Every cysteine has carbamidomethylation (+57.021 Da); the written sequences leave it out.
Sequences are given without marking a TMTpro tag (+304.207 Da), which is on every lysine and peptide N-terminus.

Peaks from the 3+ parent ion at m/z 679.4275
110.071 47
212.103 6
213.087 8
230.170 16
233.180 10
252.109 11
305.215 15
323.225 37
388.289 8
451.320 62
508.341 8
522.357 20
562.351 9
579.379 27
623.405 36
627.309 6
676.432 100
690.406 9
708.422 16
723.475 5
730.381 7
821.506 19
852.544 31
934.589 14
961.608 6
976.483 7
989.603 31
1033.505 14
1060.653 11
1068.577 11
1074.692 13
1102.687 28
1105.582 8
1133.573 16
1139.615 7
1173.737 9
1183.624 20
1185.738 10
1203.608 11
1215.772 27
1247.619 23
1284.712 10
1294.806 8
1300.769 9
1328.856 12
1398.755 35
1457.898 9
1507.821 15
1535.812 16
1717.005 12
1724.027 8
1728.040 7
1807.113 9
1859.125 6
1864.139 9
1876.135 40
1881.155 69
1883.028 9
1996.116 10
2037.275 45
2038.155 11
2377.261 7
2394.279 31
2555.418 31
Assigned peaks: Imm-H at 110.071; cleaved tag at 305.215; y1 at 451.320; y2-NH3 at 562.351; y2 at 579.379; y3-H2O at 690.406; y3 at 708.422; y4 at 821.506; b2 at 852.544; y5 at 934.589; a3 at 961.608; b3 at 989.603; a4 at 1074.692; b4 at 1102.687; b5 at 1215.772; b6 at 1328.856; b7 at 1457.898
Proposed peptide: KDHLLLEQK, 99%
Calculated monoisotopic mass: 2035.2611 Da; Mass error: -0.2 ppm; Matched intensity: 31%; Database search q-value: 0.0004; Protein: Hamartin (Tsc1, Q9Z136); Residues: 919-927; Taxon: Rattus norvegicus; Order taken from the database: K1-D2

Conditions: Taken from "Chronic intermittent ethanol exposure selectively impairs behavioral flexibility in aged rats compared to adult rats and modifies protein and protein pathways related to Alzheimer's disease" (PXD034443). Species of origin: Rattus norvegicus. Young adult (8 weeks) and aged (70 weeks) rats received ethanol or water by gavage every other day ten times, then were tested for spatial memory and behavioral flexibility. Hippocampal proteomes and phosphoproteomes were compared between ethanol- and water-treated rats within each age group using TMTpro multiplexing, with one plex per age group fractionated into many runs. The sample: material: hippocampus; time: young adult (8 weeks old at start); tmt mix: ethanol gavage and water gavage rats; fraction: 9. Digestion was done with trypsin. Spectra were acquired on Q Exactive HF.